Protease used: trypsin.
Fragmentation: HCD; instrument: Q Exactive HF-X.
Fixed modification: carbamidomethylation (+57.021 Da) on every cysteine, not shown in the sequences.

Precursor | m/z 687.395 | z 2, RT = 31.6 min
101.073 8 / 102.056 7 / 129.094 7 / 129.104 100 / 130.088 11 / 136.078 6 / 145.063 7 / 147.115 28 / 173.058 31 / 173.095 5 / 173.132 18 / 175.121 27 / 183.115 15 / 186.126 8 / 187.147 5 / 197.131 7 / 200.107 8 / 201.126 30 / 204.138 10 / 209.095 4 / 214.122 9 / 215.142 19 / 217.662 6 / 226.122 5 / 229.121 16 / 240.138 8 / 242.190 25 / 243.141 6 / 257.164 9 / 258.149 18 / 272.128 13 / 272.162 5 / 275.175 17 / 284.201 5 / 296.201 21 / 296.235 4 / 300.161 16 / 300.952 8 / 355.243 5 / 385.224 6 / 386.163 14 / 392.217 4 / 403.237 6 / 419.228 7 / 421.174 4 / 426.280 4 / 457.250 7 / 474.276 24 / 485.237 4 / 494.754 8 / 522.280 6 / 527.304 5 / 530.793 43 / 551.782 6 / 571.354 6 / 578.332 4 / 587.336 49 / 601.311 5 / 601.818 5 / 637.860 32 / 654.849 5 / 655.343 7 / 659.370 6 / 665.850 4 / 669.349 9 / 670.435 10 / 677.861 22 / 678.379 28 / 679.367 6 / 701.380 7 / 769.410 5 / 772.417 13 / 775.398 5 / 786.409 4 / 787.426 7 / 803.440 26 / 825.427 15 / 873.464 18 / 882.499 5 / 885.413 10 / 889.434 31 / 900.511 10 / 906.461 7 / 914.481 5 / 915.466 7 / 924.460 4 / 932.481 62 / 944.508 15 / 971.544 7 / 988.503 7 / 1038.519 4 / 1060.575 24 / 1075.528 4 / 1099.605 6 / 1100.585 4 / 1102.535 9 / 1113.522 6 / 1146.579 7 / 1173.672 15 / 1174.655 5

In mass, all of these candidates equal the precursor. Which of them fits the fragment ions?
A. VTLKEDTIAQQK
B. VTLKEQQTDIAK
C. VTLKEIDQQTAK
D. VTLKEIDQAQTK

A, i.e. VTLKEDTIAQQK. Matched b and y ion counts: 16 for A, 10 for B, 9 for C and 9 for D.

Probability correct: 99%
Peaks accounted for: {"129.104": "y1-H2O", "932.481": "y8", "587.336": "y10++", "530.793": "y9++", "637.860": "y11++", "201.126": "b2", "147.115": "y1", "678.379": "precursor-H2O++", "803.440": "y7", "242.190": "LK internal", "474.276": "y4", "1060.575": "y9", "296.201": "b3-H2O", "215.142": "TL internal", "173.132": "a2", "258.149": "y2-NH3", "275.175": "y2", "183.115": "b2-H2O", "1173.672": "y10", "130.088": "y1-NH3", "900.511": "b8", "257.164": "y2-H2O", "669.349": "b6-NH3", "101.073": "Imm-Q", "200.107": "AQ internal", "102.056": "Imm-E", "457.250": "y4-NH3", "787.426": "b7", "971.544": "b9", "197.131": "TL-H2O internal", "915.466": "y8-NH3", "403.237": "y3", "1099.605": "b10", "571.354": "b5", "522.280": "y9-NH3++", "385.224": "y3-H2O", "187.147": "TL-CO internal", "882.499": "b8-H2O", "914.481": "y8-H2O", "769.410": "b7-H2O", "786.409": "y7-NH3", "578.332": "y10-H2O++"}
Another precursor seems to contribute: VEAMATANANQVR (2+), giving y1 175.121, b2 229.121, b3 300.161, y6 701.380, y7 772.417, y8 873.464, y9 944.508, y11 1146.579